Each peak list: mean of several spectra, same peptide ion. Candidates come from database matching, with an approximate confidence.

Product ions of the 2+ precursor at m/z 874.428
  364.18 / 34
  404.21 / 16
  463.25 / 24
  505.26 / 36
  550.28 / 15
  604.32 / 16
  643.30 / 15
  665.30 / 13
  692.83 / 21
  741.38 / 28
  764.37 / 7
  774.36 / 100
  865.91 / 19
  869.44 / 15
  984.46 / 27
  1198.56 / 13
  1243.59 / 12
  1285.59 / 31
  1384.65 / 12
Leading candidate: TVYVSDVDQHVTEQK (0.99)
Chemical formula: C75H118N20O28; Calculated mass: 1746.8424 Da; Cleavages seen: 11 of 14; Residues the ladder does not order: T1-V2, E13-K15
Matched peaks: 364.18 (b3), 404.21 (y3), 463.25 (b4), 505.26 (y4), 550.28 (b5), 604.32 (y5), 643.30 (y11^2+), 665.30 (b6), 692.83 (y12^2+), 741.38 (y6), 764.37 (b7), 774.36 (y13^2+), 865.91 (precursor-17^2+), 869.44 (y7), 984.46 (y8), 1198.56 (y10), 1243.59 (b11), 1285.59 (y11), 1384.65 (y12)

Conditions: This one is from Zea mays. Fragmentation used: CID.